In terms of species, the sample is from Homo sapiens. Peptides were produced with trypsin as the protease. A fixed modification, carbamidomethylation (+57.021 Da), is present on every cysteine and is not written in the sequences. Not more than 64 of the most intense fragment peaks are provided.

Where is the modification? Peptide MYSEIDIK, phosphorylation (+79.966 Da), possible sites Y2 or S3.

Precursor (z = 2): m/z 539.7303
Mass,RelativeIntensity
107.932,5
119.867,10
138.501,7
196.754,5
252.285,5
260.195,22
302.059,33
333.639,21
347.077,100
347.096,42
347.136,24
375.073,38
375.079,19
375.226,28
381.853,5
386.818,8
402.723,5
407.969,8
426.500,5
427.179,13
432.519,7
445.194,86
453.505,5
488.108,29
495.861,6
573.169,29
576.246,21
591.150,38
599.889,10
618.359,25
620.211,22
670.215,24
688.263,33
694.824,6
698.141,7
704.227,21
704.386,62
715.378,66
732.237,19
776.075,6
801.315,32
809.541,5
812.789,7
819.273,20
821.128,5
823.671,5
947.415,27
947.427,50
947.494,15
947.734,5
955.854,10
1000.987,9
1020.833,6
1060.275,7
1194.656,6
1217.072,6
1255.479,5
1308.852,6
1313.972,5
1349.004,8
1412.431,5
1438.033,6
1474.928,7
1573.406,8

The modification must be on Y2, not on S3, to fit b2 at 375.079 and y6 at 704.386. The peptide is MY(+79.97)SEIDIK, with the modification on Y2.

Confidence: very high, 99%
Peak labels: a2 = 347.077, int. SEID = 445.194, y6 = 704.386, b4 = 591.150, y3 = 375.226, y7 = 947.415, y2 = 260.195, b5 = 704.227, b6 = 819.273, b2 = 375.079